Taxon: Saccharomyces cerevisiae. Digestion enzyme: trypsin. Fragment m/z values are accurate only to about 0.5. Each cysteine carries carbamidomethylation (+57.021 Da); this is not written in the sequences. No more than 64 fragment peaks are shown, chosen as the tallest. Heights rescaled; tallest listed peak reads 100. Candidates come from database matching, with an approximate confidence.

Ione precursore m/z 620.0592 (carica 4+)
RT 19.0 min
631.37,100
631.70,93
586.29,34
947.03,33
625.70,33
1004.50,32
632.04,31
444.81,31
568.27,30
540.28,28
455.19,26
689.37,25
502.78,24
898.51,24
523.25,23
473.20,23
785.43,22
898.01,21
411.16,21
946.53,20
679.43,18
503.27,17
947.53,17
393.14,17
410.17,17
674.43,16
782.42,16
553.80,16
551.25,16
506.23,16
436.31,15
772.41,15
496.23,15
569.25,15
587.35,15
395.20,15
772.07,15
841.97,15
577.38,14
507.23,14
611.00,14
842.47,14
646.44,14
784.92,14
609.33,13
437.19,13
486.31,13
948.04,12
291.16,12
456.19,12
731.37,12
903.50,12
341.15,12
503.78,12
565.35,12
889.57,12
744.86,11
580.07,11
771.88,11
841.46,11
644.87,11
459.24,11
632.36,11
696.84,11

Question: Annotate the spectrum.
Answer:
- b3-18, 341.15
- b4, 473.20
- b5-18, 568.27
- b5-18 13C, 569.25
- b5, 586.29
- b5 13C, 587.35
- y16(3+), 631.37
- y5, 689.37
- y13(2+), 784.92
- y14(2+), 841.46
- y15(2+), 898.01
- y16(2+), 946.53
- y8, 1004.50

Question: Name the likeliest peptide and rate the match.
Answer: ENDNIPLLVNHLTPSMNYQHK (0.99)

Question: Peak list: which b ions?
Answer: b4 and b5.